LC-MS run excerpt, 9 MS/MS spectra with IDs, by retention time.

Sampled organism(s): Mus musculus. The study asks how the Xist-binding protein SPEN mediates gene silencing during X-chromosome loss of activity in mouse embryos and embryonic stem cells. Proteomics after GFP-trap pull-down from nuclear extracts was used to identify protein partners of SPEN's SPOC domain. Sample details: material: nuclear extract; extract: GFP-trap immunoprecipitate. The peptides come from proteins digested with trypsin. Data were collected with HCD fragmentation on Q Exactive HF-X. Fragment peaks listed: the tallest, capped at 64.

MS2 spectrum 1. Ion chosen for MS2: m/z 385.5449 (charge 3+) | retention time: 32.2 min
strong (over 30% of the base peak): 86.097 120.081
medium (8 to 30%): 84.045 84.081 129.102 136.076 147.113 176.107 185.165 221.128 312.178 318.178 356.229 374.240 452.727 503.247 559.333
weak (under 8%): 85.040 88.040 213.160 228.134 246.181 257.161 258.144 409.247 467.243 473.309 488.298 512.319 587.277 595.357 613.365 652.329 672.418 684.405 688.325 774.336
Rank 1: KQVFDQYVK [0.99]
Modified residues: none
Cleavages seen: 6 of 8
Order taken from the database: K1-Q2, D5-Q6
Peak annotations: 84.045 imm Q-NH3 | 84.081 imm K-NH3 | 88.040 imm D | 120.081 b2-H2O++ | 129.102 y1-H2O | 136.076 imm Y | 147.113 y1 | 246.181 y2 | 257.161 b2 | 356.229 b3 | 409.247 y3 | 652.329 y5
Probable co-eluting peptide: IRELTAVVQK (3+), giving 374.240 y3 | 473.309 y4 | 512.319 b4 | 613.365 b5 | 684.405 b6

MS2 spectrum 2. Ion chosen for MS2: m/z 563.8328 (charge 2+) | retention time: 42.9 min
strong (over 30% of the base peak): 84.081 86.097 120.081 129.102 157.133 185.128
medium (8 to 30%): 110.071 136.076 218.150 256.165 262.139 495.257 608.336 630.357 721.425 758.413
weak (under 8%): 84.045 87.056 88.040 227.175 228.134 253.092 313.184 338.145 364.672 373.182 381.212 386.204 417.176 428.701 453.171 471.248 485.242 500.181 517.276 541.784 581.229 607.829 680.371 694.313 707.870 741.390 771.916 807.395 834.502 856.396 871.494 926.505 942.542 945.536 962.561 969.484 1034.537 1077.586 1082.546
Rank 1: ALALQLNQQK [0.99]
Modified residues: none
Cleavages seen: 5 of 9
Order taken from the database: A1-L2, N7-K10
Peak annotations: 84.045 imm Q-NH3 | 84.081 imm K-NH3 | 86.097 imm L/I | 87.056 imm N | 129.102 y1-H2O | 157.133 a2 | 185.128 b2 | 256.165 b3 | 313.184 internal ALQ | 386.204 y3-NH3 | 517.276 y4 | 630.357 y5 | 741.390 y6-NH3 | 758.413 y6 | 871.494 y7 | 942.542 y8
Probable co-eluting peptide: FKAEHDQLLLNYAK (3+), giving 218.150 y2 | 381.212 y3 | 495.257 y4 | 608.336 y5 | 721.425 y6 | 856.396 b7 | 962.561 y8 | 969.484 b8 | 1077.586 y9

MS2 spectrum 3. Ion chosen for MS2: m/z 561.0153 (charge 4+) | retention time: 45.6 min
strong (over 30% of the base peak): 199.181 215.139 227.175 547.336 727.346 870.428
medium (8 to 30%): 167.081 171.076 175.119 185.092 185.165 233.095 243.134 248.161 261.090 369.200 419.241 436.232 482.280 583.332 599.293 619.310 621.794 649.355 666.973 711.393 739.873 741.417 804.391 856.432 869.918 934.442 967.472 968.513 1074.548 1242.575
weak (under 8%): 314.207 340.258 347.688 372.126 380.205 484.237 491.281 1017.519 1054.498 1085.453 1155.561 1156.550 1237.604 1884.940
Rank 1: LEMEMEAARHEHQVMLMR [0.90]
Modified residues: none
Cleavages seen: 8 of 17
Order taken from the database: L1-E2, A7-Q13, V14-M15, L16-M17
Peak annotations: 175.119 y1 | 215.139 a2 | 243.134 b2 | 419.241 y3 | 649.355 y5 | 666.973 y16+++ | 739.873 y12++ | 804.391 y13++ | 869.918 y14++ | 934.442 y15++
Probable co-eluting peptide: HIANYISGIQTIGHR (3+), giving 369.200 y3 | 436.232 b4 | 482.280 y4 | 583.332 y5 | 599.293 b5 | 711.393 y6 | 856.432 b8

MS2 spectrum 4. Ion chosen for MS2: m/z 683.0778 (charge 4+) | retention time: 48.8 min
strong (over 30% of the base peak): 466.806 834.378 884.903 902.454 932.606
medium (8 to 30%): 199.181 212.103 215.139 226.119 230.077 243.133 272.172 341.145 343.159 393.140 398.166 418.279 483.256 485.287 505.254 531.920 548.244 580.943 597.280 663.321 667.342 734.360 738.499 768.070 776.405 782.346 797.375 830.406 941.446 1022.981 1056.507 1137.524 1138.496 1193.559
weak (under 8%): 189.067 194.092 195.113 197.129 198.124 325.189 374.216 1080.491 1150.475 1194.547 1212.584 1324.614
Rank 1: QTIINDYITSQQMHHNAASAMAQR [0.99]
Modified residues: none
Cleavages seen: 13 of 23
Order taken from the database: Q1-I4, S10-Q12, H15-A17, S19-A20, A22-R24
Peak annotations: 197.129 internal TI-H2O | 212.103 b2-H2O | 215.139 internal TI | 230.077 internal ND | 325.189 b3-H2O | 343.159 internal IND | 374.216 y3 | 393.140 internal NDY | 505.254 y4 | 597.280 y11++ | 663.321 y6 | 667.342 b6-H2O | 734.360 y7 | 782.346 y14-NH3++ | 830.406 b7-H2O | 834.378 y15++ | 884.903 y16++ | 941.446 y17++ | 1022.981 y18++ | 1056.507 y10 | 1080.491 y19++ | 1137.524 y20++ | 1193.559 y11 | 1324.614 y12

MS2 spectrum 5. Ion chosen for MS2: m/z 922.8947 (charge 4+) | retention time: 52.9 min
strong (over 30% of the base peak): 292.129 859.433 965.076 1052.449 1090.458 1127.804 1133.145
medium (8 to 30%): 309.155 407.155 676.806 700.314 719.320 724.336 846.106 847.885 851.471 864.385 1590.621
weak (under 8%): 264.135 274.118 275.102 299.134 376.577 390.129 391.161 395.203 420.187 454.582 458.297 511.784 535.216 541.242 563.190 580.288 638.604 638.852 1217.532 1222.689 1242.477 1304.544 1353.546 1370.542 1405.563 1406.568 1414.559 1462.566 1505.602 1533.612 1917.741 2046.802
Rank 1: GAYQDFNGMDRDYGPGSYGGLDRDYGHGSYGGQR [0.90]
Modified residues: none
Cleavages seen: 13 of 33
Order taken from the database: G1-Y3, F6-N7, G8-R11, P15-Y18, G19-D22, R23-D24, Y25-H27, G28-S29, Y30-R34
Peak annotations: 264.135 a3 | 274.118 b3-H2O | 292.129 b3 | 299.134 internal GPGS | 391.161 internal QDF | 407.155 internal YQD | 420.187 b4 | 535.216 b5 | 541.242 y10++ | 580.288 y5 | 676.806 y12++ | 700.314 y20+++ | 719.320 y21+++ | 724.336 y7 | 847.885 y16++ | 965.076 y27+++ | 1090.458 y30+++ | 1133.145 y31+++ | 1217.532 y23++ | 1304.544 b24++ | 1370.542 b12 | 1405.563 b26-H2O++ | 1505.602 a13 | 1533.612 b13 | 1590.621 b14

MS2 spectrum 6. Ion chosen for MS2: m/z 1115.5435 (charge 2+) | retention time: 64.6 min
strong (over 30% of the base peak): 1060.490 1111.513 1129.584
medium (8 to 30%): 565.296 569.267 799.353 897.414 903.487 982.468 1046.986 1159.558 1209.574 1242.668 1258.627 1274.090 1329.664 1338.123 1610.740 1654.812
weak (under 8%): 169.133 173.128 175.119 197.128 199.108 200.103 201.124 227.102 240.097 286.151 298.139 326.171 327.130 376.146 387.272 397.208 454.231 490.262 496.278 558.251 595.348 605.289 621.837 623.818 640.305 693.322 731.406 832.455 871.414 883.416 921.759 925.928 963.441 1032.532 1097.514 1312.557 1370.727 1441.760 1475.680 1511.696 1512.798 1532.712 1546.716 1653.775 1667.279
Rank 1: SISSSNPDLAVVPGSVDDEVSR [0.90]
Modified residues: none
Cleavages seen: 9 of 21
Order taken from the database: S1-I2, S3-L9, G14-D17, E19-S21
Peak annotations: 173.128 a2 | 175.119 y1 | 201.124 b2 | 326.171 internal PDL | 327.130 internal NPD | 376.146 internal SSSN | 397.208 internal PDLA | 490.262 y4 | 496.278 internal PDLAV | 558.251 b6-H2O | 595.348 internal PDLAVV | 605.289 y5 | 883.416 b9-H2O | 963.441 y9 | 1060.490 y10 | 1159.558 y11 | 1258.627 y12 | 1329.664 y13

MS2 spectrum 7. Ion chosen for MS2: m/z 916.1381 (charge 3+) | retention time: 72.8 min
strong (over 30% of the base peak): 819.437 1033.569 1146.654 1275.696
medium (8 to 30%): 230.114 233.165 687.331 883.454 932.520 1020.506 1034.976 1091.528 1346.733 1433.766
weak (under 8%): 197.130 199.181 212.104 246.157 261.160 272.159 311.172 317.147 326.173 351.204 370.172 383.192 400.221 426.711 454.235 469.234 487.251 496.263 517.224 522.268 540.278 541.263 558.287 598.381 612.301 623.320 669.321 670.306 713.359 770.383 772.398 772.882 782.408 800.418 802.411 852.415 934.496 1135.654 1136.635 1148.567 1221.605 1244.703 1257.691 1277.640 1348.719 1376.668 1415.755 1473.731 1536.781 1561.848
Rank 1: ILGGQLMSVSSSLPVEGAPAPQMPHSR [0.90]
Modified residues: none
Cleavages seen: 7 of 26
Order taken from the database: I1-L13, V15-E16, P19-A20, P21-M23, P24-R27
Peak annotations: 199.181 a2 | 426.711 y7++ | 496.263 y4 | 852.415 y7 | 1020.506 y9 | 1091.528 y10 | 1148.567 y11 | 1277.640 b26-H2O++ | 1376.668 y13 | 1473.731 y14
Probable co-eluting peptide: AVTQSAEITIPVTFEAR (2+), giving 246.157 y2 | 272.159 b3 | 400.221 b4 | 487.251 b5 | 522.268 y4 | 558.287 b6 | 623.320 y5 | 687.331 b7 | 800.418 b8 | 819.437 y7 | 932.520 y8 | 1033.569 y9 | 1146.654 y10 | 1275.696 y11 | 1346.733 y12 | 1433.766 y13

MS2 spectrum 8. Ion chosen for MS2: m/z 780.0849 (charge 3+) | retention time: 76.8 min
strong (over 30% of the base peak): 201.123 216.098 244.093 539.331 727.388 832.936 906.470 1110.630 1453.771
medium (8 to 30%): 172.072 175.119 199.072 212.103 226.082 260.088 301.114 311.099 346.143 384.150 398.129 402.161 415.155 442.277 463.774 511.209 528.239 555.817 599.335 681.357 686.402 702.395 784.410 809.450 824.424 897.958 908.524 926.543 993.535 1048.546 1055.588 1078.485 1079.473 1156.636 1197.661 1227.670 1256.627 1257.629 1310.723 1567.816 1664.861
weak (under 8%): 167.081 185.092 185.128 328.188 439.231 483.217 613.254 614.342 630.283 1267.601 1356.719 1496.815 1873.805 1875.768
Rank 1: DLENTGLVWLSPSPSTLQKPR [0.90]
Modified residues: none
Cleavages seen: 6 of 20
Order taken from the database: D1-G6, L7-V8, W9-L10, P12-S13, P14-P20
Peak annotations: 175.119 y1 | 201.123 a2 | 402.161 internal ENTG | 463.774 y8++ | 555.817 y10++ | 599.335 y11++ | 613.254 b6-NH3 | 630.283 b6 | 824.424 b8-H2O | 908.524 y8-H2O | 926.543 y8 | 1110.630 y10 | 1197.661 y11 | 1496.815 y13
Probable co-eluting peptide: NEGNIFPNPEATFVKEITYR (3+), giving 244.093 b2 | 301.114 b3 | 415.155 b4 | 439.231 y3 | 528.239 b5 | 681.357 y5 | 809.450 y6 | 1055.588 y8 | 1156.636 y9 | 1227.670 y10 | 1356.719 y11 | 1453.771 y12 | 1567.816 y13 | 1664.861 y14

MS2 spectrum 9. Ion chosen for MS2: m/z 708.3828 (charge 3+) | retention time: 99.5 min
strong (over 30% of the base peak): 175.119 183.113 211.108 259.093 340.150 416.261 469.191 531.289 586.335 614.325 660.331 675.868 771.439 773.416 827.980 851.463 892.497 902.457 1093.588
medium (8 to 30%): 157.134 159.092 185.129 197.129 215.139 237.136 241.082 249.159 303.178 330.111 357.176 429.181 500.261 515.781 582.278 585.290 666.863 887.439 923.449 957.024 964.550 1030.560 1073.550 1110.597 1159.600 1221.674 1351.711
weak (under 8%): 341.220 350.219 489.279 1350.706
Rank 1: [-17.0265]-QVEEILRLEKEIEDLQR [0.99]
Modified residues: cyclisation to pyroglutamate on the N-terminus
Cleavages seen: 14 of 16
Order taken from the database: Q1-V2, L6-R7
Peak annotations: 175.119 y1 | 183.113 a2 | 211.108 b2 | 241.082 internal EE-H2O | 259.093 internal EE | 303.178 y2 | 340.150 b3 | 357.176 internal DLQ | 416.261 y3 | 469.191 b4 | 515.781 y8++ | 531.289 y4 | 582.278 b5 | 660.331 y5 | 666.863 b11-H2O++ | 675.868 b11++ | 771.439 y12++ | 773.416 y6 | 827.980 y13++ | 851.463 b7 | 892.497 y14++ | 902.457 y7 | 957.024 y15++ | 964.550 b8 | 1030.560 y8 | 1093.588 b9 | 1159.600 y9 | 1221.674 b10